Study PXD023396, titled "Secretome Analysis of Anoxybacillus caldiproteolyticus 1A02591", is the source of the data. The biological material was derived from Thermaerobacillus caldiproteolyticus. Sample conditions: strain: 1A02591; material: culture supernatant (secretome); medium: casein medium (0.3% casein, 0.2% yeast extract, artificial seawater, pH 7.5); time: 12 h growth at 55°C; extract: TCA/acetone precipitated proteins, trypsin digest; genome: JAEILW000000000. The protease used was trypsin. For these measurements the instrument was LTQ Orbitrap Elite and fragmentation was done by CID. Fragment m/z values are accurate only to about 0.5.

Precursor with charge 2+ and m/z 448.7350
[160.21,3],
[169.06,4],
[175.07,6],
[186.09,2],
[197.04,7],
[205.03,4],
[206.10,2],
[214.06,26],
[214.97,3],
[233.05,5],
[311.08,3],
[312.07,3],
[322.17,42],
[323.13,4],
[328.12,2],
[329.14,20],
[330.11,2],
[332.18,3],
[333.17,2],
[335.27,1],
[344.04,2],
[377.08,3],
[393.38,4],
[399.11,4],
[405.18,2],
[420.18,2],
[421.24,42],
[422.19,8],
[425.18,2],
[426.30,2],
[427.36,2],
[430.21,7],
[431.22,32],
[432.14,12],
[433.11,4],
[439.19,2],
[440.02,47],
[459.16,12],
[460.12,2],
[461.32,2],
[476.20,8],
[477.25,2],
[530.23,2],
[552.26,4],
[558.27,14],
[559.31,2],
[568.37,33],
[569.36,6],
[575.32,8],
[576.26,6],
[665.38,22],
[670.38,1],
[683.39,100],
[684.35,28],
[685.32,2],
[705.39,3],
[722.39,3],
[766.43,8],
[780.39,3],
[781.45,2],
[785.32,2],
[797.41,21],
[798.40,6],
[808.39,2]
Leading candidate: VNDFVFR (confidence 99%)
Chemical formula: C42H61N11O11 | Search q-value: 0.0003 | Organism: Thermaerobacillus caldiproteolyticus | Residues whose order the peaks leave open: none
Fragment assignments: 683.39 [y5], 440.02 [parent-H2O(2+)], 322.17 [y2], 421.24 [y3], 568.37 [y4], 684.35 [y5+i], 214.06 [b2], 665.38 [y5-H2O], 797.41 [y6], 329.14 [b3], 558.27 [b5-NH3], 459.16 [b4-NH3], 476.20 [b4], 422.19 [y3+i], 575.32 [b5], 197.04 [b2-NH3], 569.36 [y4+i], 798.40 [y6+i], 175.07 [y1], 705.39 [b6-NH3], 722.39 [b6], 311.08 [b3-H2O], 780.39 [y6-NH3], 460.12 [b4-NH3+i], 559.31 [b5-NH3+i], 477.25 [b4+i], 781.45 [y6-NH3+i]